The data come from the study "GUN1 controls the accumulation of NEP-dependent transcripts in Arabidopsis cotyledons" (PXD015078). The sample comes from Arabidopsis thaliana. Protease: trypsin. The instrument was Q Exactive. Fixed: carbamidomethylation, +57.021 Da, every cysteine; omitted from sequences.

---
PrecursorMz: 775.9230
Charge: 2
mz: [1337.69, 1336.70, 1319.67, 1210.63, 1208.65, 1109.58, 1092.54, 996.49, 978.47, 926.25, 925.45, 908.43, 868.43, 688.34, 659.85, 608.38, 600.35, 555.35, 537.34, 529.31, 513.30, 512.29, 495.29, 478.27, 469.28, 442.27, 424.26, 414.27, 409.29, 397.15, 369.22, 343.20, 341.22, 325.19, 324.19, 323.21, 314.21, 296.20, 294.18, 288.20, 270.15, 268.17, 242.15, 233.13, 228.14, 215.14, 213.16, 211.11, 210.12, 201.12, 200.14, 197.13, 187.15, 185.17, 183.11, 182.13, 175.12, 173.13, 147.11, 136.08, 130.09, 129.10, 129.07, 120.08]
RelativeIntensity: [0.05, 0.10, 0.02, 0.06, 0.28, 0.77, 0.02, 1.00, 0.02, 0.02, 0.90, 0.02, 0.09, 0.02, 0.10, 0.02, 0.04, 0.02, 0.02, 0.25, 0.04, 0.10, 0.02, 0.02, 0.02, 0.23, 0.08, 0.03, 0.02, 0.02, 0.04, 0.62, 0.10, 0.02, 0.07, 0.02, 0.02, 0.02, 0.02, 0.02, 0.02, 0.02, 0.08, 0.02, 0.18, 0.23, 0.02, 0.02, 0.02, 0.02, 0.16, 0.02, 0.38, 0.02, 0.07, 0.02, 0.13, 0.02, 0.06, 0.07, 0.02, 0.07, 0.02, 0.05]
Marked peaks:
* 175.12 = y1
* 288.20 = y2
* 529.31 = y5
* 600.35 = y6
* 868.43 = y9
* 925.45 = y10
* 996.49 = y11
* 1109.58 = y12
* 1208.65 = y13
* 1336.70 = y14
* 215.14 = b2
* 343.20 = b3
* 442.27 = b4
* 555.35 = b5
* 512.29 = y5-NH3
* 908.43 = y10-NH3
* 978.47 = y11-H2O
* 1319.67 = y14-NH3
* 659.85 = y14-H2O²⁺
* 197.13 = b2-H2O
* 325.19 = b3-H2O
* 424.26 = b4-H2O
* 537.34 = b5-H2O
* 608.38 = b6-H2O
* 187.15 = a2
* 414.27 = a4
* 129.07 = internal AG
* 173.13 = internal SI-CO
* 183.11 = internal SI-H2O
* 185.17 = internal VL-CO
* 200.14 = internal QV-CO
* 201.12 = internal SI
* 213.16 = internal VL
* 228.14 = internal QV
* 242.15 = internal IQ
* 341.22 = internal IQV
Peptide call: TIQVLAGD(-h2o)GNAPGSIR
Certainty: 85%
Molecular formula: C66H111N21O22; Intensity explained: 88%; Precursor neutral mass: 1549.831 Da; Order not fixed by the main ion series: T1-I2, D8-N10, P12-S14